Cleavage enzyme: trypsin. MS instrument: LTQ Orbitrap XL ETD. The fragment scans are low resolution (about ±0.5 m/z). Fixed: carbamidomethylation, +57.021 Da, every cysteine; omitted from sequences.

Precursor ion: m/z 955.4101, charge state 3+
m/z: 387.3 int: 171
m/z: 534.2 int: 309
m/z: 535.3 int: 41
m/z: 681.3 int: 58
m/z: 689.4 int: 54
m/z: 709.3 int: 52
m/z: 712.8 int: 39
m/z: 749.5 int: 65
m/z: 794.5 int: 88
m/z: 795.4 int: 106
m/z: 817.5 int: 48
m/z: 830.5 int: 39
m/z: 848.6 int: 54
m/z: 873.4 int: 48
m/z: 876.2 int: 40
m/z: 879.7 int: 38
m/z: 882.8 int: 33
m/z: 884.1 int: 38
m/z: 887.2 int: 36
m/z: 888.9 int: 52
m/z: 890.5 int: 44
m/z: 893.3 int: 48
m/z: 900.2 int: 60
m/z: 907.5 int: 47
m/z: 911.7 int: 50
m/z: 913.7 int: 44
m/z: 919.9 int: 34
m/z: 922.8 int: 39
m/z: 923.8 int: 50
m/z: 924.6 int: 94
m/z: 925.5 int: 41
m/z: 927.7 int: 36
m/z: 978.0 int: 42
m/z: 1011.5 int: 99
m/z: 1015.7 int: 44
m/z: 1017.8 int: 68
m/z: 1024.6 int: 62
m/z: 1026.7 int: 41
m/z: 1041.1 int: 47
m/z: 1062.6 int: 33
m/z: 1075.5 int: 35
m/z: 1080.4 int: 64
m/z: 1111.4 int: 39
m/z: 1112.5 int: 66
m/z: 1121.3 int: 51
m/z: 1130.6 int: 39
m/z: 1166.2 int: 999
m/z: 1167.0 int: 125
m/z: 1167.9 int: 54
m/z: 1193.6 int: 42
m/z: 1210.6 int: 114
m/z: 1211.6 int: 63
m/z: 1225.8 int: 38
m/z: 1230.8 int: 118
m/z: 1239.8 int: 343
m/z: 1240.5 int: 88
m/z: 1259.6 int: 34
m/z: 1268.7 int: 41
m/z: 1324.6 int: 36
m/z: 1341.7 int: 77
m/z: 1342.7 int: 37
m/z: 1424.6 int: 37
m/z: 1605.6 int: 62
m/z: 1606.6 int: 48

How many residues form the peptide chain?
The peptide is 25 residues long.

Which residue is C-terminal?
Arginine (R)

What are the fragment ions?
b21^2 at 1166.2, b22^2 at 1239.8, y4 at 534.2, y3 at 387.3, b22-H2O^2 at 1230.8, b12 at 1210.6, y6 at 795.4, y8 at 1011.5, y7 at 924.6, b15-H2O^2 at 794.5, b13 at 1341.7, y9 at 1112.5, b12+i at 1211.6, y5 at 681.3, b7 at 709.3, y4+i at 535.3, b11 at 1111.4, b14-H2O^2 at 712.8, b14-H2O at 1424.6, b13+i at 1342.7, y10 at 1259.6

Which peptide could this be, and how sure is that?
VTGCAGYSEADVMTYFTSENFFPDR (confidence 0.99)

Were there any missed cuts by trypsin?
No missed cleavages.

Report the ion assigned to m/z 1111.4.
That's b11 at m/z 1111.4, in other words the first 11 residues (VTGCAGYSEAD), charge 1+.

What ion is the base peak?
m/z: 1166.2 | Ion: b21^2 | Description: the first 21 residues (VTGCAGYSEADVMTYFTSENF), charge 2+

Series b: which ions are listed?
b7, b11, b12, b13, b21 and b22.